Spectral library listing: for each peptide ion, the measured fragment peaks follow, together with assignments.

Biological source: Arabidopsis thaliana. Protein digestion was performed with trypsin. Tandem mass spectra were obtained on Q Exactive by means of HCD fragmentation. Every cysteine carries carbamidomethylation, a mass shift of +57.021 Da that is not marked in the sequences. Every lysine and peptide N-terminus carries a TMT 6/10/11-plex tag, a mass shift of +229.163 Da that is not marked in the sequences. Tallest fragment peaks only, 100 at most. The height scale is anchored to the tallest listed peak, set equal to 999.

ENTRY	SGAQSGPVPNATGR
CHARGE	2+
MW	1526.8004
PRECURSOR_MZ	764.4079
  100.64 <41>
  173.15 <125>
  173.45 <575>
  173.47 <228>
  175.12 <332> = y1
  210.71 <66>
  230.17 <717> = intact tag
  248.18 <362>
  266.46 <115>
  283.14 <135> = int. PNA
  306.96 <119>
  333.18 <130> = y3
  407.00 <129>
  414.87 <109>
  419.03 <110>
  445.26 <251> = b3
  482.39 <129>
  505.24 <122>
  549.88 <126>
  573.32 <336> = b4
  584.95 <124>
  615.32 <494> = y6
  629.33 <122>
  632.35 <140>
  655.34 <262>
  655.84 <394>
  679.34 <120>
  717.37 <294> = b6
  731.85 <305>
  732.36 <190>
  742.87 <159>
  749.41 <141>
  755.39 <419> = precursor-H2O++
  755.91 <707>
  756.38 <301>
  807.30 <129>
  868.46 <155> = y9
  885.50 <495> = a8
  890.41 <148>
  912.92 <128>
  913.50 <532> = b8
  914.48 <335>
  945.43 <167>
  955.49 <297> = y10
  972.61 <121>
  1068.89 <142>
  1164.52 <129>
  1211.61 <223> = y13
  1212.60 <152>
  1298.64 <463>
  1334.14 <147>
  1353.61 <152>
  1369.67 <259>
  1370.67 <999>
  1372.69 <610>
  1496.57 <130>
  1508.85 <122>
Probability: 0.99

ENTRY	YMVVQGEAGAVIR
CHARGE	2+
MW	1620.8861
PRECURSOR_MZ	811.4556
  156.11 <38>
  158.09 <61> = y1-NH3
  173.15 <47>
  173.45 <50>
  175.12 <574> = y1
  175.15 <50>
  185.16 <32> = int. VI-CO
  186.15 <33>
  187.07 <45> = int. GE
  188.16 <69>
  213.16 <27> = int. VI
  228.13 <50> = int. VQ
  229.17 <27>
  230.17 <999> = intact tag
  231.12 <24> = int. MV
  248.18 <32>
  258.11 <31> = int. GEA
  271.18 <189> = y2-NH3
  288.20 <64> = y2
  299.17 <37> = int. AGAV
  315.13 <59> = int. QGE
  349.24 <24>
  361.71 <31>
  365.24 <321> = a1
  370.25 <50> = y3-NH3
  376.27 <62>
  377.24 <35>
  386.17 <50> = int. QGEA
  387.27 <39> = y3
  393.23 <705> = b1
  425.74 <58>
  426.16 <35>
  454.25 <101>
  485.23 <44>
  496.28 <145> = a2
  497.20 <33>
  515.33 <72> = y5
  518.77 <116>
  524.27 <827> = b2
  554.29 <102>
  580.36 <34>
  582.80 <99>
  586.37 <478> = y6
  595.35 <158> = a3
  613.29 <47>
  622.35 <25>
  623.34 <822> = b3
  625.34 <54>
  694.42 <50> = a4
  712.36 <27>
  715.41 <55> = y7
  722.41 <559> = b4
  739.43 <58>
  755.40 <25> = y8-NH3
  766.47 <25>
  770.39 <33>
  772.43 <379> = y8
  778.44 <39>
  779.42 <57>
  779.92 <429>
  789.44 <46>
  789.93 <27>
  790.44 <59>
  802.45 <93> = precursor-H2O++
  802.94 <164> = precursor-NH3++
  803.46 <262>
  804.44 <51>
  822.46 <62>
  850.47 <402> = b5
  882.49 <50> = y9-H2O
  883.46 <120> = y9-NH3
  900.49 <431> = y9
  907.49 <135> = b6
  909.49 <25>
  930.42 <24>
  982.53 <24> = y10-NH3
  999.56 <639> = y10
  1008.55 <54>
  1009.53 <43>
  1019.53 <43>
  1020.52 <26>
  1036.53 <283> = b7
  1098.62 <478> = y11
  1100.65 <66>
  1107.57 <104> = b8
  1164.60 <122> = b9
  1182.62 <29>
  1207.63 <42> = a10
  1229.67 <625> = y12
  1235.63 <237> = b10
  1334.70 <117> = b11
  1392.73 <226>
  1400.72 <25>
  1401.71 <45>
  1446.74 <43>
  1447.75 <99>
  1450.76 <32>
  1463.77 <197>
  1464.77 <542>
  1465.77 <590>
Probability: 0.90

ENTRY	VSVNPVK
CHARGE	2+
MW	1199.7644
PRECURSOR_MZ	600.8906
  110.07 <22>
  116.07 <23>
  143.12 <26>
  158.09 <29>
  173.15 <39>
  173.44 <41>
  173.46 <134>
  175.12 <73>
  175.16 <40>
  176.16 <51>
  179.09 <21>
  186.15 <32>
  188.16 <48>
  229.17 <43>
  230.17 <978> = intact tag
  230.19 <21>
  248.18 <131>
  300.24 <21>
  301.15 <24> = int. SVN
  301.24 <407> = a1
  312.30 <21>
  313.24 <24>
  329.19 <21>
  329.24 <554> = b1
  352.25 <20>
  372.28 <26>
  375.27 <28>
  376.27 <583> = y1
  386.26 <25>
  388.28 <40> = a2
  398.26 <46> = b2-H2O
  406.19 <23>
  414.27 <21>
  415.27 <61>
  416.27 <467> = b2
  475.35 <89> = y2
  485.33 <35>
  487.35 <147>
  497.33 <75>
  512.29 <28>
  515.34 <373> = b3
  523.26 <40>
  529.31 <25>
  530.33 <21>
  532.36 <36>
  554.39 <38> = y3-H2O
  571.29 <55>
  571.40 <52>
  572.40 <999> = y3
  572.50 <30>
  577.79 <24>
  577.89 <20>
  584.35 <25>
  586.38 <45>
  587.82 <20>
  591.89 <111> = precursor-H2O++
  592.31 <39>
  592.39 <226>
  592.79 <29>
  593.36 <30>
  593.87 <23>
  595.34 <24>
  596.33 <29>
  628.38 <32>
  629.38 <792> = b4
  668.42 <23> = y4-H2O
  669.41 <76> = y4-NH3
  682.33 <21>
  686.44 <525> = y4
  697.41 <48>
  713.43 <21>
  715.42 <28>
  717.43 <23>
  724.42 <21>
  726.44 <77> = b5
  749.43 <22>
  785.51 <165> = y5
  786.50 <55>
  796.49 <21>
  797.51 <83> = a6
  805.40 <84>
  822.40 <27>
  822.94 <31>
  825.50 <193> = b6
  842.49 <20>
  843.52 <63>
  855.51 <23> = y6-NH3
  871.51 <39>
  872.54 <633> = y6
  954.57 <25>
  970.60 <21>
  971.61 <190>
  972.63 <106>
  1025.62 <75>
  1026.63 <92>
  1029.63 <50>
  1041.62 <101>
  1042.64 <504>
  1043.65 <865>
  1089.14 <24>
Probability: 0.99

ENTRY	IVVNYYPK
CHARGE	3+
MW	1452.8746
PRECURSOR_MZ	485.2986
  120.08 <10>
  136.08 <999> = Y immonium
  136.09 <12>
  146.06 <11>
  166.05 <23>
  173.46 <16>
  198.08 <11>
  214.12 <14> = int. VN
  230.17 <156> = intact tag
  237.17 <141> = y2++
  248.18 <15>
  315.26 <37> = a1
  316.20 <12>
  317.20 <10>
  343.25 <111> = b1
  376.27 <264> = y1
  414.33 <17> = a2
  430.29 <25>
  441.32 <11>
  442.32 <247> = b2
  463.31 <39>
  472.32 <30>
  473.33 <995> = y2
  501.32 <75>
  513.40 <13>
  522.28 <21>
  540.40 <10>
  541.39 <229> = b3
  563.30 <12>
  564.36 <41>
  577.36 <23>
  578.35 <10>
  584.40 <10>
  627.44 <63> = a4
  636.39 <35> = y3
  654.43 <23>
  655.43 <770> = b4
  677.40 <13>
  695.39 <13>
  705.41 <28>
  717.45 <17>
  733.37 <13>
  745.44 <57>
  773.48 <12>
  774.50 <20>
  790.50 <124> = a5
  818.50 <209> = b5
Probability: 0.99